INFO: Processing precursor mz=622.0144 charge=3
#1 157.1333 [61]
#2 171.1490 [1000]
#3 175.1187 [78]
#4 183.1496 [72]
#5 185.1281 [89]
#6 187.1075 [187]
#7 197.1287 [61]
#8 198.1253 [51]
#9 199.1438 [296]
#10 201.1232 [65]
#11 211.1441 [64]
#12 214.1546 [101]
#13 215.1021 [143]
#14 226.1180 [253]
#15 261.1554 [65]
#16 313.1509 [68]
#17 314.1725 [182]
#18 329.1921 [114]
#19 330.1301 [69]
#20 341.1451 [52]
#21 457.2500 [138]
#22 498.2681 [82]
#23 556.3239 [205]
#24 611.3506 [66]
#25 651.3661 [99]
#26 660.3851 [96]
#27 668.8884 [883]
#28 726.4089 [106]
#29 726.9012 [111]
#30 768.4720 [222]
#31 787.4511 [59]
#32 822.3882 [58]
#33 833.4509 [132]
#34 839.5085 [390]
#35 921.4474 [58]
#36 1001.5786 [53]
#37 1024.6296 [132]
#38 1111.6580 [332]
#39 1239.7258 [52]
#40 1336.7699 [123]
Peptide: VVDVDPQSK[+57.0215]AVLVQGPR (prob. 90%)
Elemental formula: C81H138N24O26
Monoisotopic mass: 1863.0214 Da
Matched intensity: 83%
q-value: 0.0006
Species: Cupriavidus metallidurans
What each peak is: a2 = 171.1490 | y1 = 175.1187 | int VD-CO = 187.1075 | int PQ-CO = 198.1253 | b2 = 199.1438 | int VD = 215.1021 | int PQ = 226.1180 | int PQS = 313.1509 | b3 = 314.1725 | y3 = 329.1921 | int DVD = 330.1301 | int DPQ = 341.1451 | y4 = 457.2500 | int PQSK[+57.0215] = 498.2681 | y5 = 556.3239 | y11-H2O++ = 611.3506 | y12++ = 668.8884 | y13++ = 726.4089 | y7 = 768.4720 | y15++ = 833.4509 | y8 = 839.5085 | y9 = 1024.6296 | y10 = 1111.6580 | y11 = 1239.7258 | y12 = 1336.7699

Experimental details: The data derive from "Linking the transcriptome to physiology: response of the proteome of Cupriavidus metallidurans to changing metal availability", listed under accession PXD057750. Biological source: Cupriavidus metallidurans CH34. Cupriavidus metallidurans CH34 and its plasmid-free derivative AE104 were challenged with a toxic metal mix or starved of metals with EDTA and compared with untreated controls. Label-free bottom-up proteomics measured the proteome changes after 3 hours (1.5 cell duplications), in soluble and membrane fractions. The sample: medium: Tris-buffered mineral salt medium with sodium gluconate. Protein cleavage by trypsin. Instrument = Orbitrap Exploris 480; fragmentation = HCD.